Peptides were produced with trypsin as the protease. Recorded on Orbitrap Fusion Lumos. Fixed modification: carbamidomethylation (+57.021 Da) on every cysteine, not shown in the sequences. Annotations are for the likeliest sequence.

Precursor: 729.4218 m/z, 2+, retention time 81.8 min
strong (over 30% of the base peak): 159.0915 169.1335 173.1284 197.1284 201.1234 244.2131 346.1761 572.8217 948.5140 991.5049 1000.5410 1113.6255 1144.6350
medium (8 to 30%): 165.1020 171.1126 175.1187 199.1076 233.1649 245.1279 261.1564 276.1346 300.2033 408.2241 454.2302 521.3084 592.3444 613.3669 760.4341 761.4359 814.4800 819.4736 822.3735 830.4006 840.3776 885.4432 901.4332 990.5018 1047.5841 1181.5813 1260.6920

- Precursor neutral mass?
  The value is 1456.829 Da, the product of (m/z − 1.00728) and 2.

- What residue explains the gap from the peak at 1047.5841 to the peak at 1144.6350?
  Subtraction gives 97.0509, which matches the residue mass of proline (P) (97.0528).

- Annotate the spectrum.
  521.3084 [y4], 592.3444 [y5], 819.4736 [y7], 948.5140 [y8], 1047.5841 [y9], 1144.6350 [y10], 572.8217 [y10++], 201.1234 [b2], 173.1284 [a2], 454.2302 [int PVEQ]

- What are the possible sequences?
  #1 SLIPVEQVANFIK (high)

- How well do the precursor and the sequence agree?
  The calculated m/z is 729.4218, so the error is +0.1 ppm.

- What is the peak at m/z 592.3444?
  That peak, m/z 592.3444, is y5: the last 5 residues (ANFIK), charge 1+.